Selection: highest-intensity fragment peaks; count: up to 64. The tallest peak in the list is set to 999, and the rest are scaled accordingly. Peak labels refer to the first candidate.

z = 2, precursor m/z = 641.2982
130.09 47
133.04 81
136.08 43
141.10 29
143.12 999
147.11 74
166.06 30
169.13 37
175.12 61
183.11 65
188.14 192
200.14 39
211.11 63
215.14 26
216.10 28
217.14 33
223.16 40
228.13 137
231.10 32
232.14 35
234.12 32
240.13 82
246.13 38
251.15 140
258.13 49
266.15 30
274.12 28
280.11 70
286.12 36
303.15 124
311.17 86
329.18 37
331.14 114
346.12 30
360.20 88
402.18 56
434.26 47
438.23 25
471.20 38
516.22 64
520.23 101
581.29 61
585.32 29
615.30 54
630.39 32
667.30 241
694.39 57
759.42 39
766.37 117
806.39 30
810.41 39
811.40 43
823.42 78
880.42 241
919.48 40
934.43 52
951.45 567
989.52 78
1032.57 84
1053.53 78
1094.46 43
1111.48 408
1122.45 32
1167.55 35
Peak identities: 175.12 is y1 +R, 232.14 is y2 +G, 360.20 is y4 +GA, 520.23 is y5 +C[Carbamidomethyl], 667.30 is y6 +F, 766.37 is y7 +V, 880.42 is y8 +N, 951.45 is y9 +A, 1111.48 is y10 +C[Carbamidomethyl], 331.14 is b2 +[Carbamidomethyl]-IC[Carbamidomethyl], 402.18 is b3 +A, 516.22 is b4 +N, 615.30 is b5 +V, 934.43 is y9-NH3, 1094.46 is y10-NH3, 143.12 is a1, 303.15 is a2, 346.12 is int C[Carbamidomethyl]AN, 133.04 is Imm-C(cam)
Candidates:
1. [Carbamidomethyl]-IC[Carbamidomethyl]ANVFC[Carbamidomethyl]GAGR 85%
Formula: C52H84N18O16S2; Theoretical neutral mass: 1280.5754 Da; Intensity explained: 59%; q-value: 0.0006; Protein: Follistatin-related protein 1 (Fstl1, Q62356); Species: Mus musculus; Measured neutral mass: 1280.582 Da; Residues the ladder does not order: G8-A9

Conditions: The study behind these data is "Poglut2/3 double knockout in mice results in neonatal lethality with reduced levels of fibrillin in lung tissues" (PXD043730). Sample from Mus musculus. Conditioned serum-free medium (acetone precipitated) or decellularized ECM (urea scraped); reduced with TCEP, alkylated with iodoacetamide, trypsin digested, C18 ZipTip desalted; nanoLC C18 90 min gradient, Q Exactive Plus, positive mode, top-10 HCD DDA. Proteolysis: trypsin. The technique used to fragment the peptides was HCD.